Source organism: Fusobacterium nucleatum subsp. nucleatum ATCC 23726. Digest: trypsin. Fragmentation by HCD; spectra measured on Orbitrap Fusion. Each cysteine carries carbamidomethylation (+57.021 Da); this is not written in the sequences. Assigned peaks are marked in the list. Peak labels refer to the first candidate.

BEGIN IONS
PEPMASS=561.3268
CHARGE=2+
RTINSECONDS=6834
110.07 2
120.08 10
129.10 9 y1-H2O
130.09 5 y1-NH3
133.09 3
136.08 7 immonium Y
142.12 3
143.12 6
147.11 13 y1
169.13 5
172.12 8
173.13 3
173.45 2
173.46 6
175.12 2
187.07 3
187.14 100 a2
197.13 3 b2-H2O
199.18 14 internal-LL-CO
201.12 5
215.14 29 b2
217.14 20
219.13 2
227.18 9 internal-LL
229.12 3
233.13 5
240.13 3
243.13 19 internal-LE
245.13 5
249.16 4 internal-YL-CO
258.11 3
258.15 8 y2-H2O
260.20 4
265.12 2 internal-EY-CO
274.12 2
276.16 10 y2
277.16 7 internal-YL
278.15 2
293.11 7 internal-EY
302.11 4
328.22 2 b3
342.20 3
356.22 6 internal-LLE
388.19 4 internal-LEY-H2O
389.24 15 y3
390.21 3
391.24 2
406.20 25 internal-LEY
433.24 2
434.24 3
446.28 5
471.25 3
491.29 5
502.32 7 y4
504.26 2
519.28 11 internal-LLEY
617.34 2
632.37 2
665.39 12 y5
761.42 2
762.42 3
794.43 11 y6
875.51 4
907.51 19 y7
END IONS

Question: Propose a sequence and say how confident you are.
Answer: TLLEYLLEK
P(correct): 0.99

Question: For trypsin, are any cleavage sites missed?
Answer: No missed cleavages.

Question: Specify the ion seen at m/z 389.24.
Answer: The ion y3 accounts for m/z 389.24: the last 3 residues (LEK), charge 1+.

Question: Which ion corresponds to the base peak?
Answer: m/z 187.14, ion a2, the first 2 residues (TL), charge 1+, minus CO.

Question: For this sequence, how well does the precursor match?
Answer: From the calculated m/z, 561.3263, an error of +1.0 ppm follows.